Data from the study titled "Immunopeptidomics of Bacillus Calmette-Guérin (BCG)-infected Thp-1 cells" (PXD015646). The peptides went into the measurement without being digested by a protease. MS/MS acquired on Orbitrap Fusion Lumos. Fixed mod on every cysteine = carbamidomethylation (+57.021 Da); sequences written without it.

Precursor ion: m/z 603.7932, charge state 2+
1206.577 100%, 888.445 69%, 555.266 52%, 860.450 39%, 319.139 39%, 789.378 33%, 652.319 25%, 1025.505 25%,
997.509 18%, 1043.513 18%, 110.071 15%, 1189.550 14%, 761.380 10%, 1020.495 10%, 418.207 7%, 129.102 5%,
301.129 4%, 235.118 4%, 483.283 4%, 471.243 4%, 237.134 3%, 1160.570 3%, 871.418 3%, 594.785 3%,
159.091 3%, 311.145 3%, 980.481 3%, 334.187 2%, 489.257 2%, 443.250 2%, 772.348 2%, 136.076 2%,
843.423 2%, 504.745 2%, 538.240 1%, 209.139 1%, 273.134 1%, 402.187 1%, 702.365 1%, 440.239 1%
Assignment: WPRDPHVHY
Assignment confidence: 0.99
Lower-ranked matches: nothing close
PTMs: none
Molecular formula: C57H75N17O13
Theoretical neutral mass: 1205.5730 Da
Precursor error: -1.0 ppm
Explained intensity: 89%
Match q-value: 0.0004
Protein match: Glucocorticoid-induced transcript 1 protein (GLCCI1, Q86VQ1)
Fragment ions:
1206.577 100% p+, 888.445 69% b7+, 555.266 52% b4+, 860.450 39% a7+, 319.139 39% y2+, 789.378 33% b6+, 652.319 25% b5+, 1025.505 25% b8+,
997.509 18% a8+, 1043.513 18% ?, 110.071 15% immonium H, 1189.550 14% ?, 761.380 10% a6+, 1020.495 10% y8+, 418.207 7% y3+, 129.102 5% ?,
301.129 4% y2-H2O+, 235.118 4% int PH, 483.283 4% ?, 471.243 4% int PHVH, 237.134 3% int HV, 1160.570 3% ?, 871.418 3% b7-NH3+, 594.785 3% p-H2O++,
159.091 3% immonium W, 311.145 3% ?, 980.481 3% ?, 334.187 2% int PHV, 489.257 2% ?, 443.250 2% ?, 772.348 2% b6-NH3+, 136.076 2% immonium Y,
843.423 2% ?, 504.745 2% b8-NH3++, 538.240 1% b4-NH3+, 209.139 1% int HV-CO, 273.134 1% ?, 402.187 1% ?, 702.365 1% int PRDPHV, 440.239 1% b3+